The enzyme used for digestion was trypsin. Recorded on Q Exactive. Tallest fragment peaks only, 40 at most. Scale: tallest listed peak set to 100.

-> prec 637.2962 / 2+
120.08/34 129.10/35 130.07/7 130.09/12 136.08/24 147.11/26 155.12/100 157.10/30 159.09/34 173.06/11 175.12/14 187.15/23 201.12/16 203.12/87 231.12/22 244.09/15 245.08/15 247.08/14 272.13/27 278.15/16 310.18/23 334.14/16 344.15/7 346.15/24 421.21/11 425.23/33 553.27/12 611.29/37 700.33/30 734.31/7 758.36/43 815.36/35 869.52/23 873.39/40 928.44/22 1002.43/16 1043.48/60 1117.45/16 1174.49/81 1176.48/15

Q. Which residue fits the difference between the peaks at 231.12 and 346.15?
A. The spacing comes out at 115.03. That corresponds to aspartate (D), residue mass 115.03.

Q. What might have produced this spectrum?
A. {"VMDIDFNEYK": "99%"}

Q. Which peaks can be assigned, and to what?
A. {"y1": 147.11, "y2": 310.18, "y4": 553.27, "y5": 700.33, "y6": 815.36, "y7": 928.44, "y8": 1043.48, "b2": 231.12, "b3": 346.15, "y1-H2O": 129.10, "y1-NH3": 130.09, "y3-H2O": 421.21, "a2": 203.12, "int. NE": 244.09, "int. MD": 247.08, "int. DID": 344.15, "imm(F)": 120.08, "imm(Y)": 136.08}

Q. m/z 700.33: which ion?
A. At m/z 700.33 the ion is y5, which denotes the last 5 residues (FNEYK), charge 1+.

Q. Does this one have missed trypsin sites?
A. No site was missed.

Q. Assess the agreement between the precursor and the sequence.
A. Taking 637.2921 as the calculated m/z, the error equals +6.4 ppm.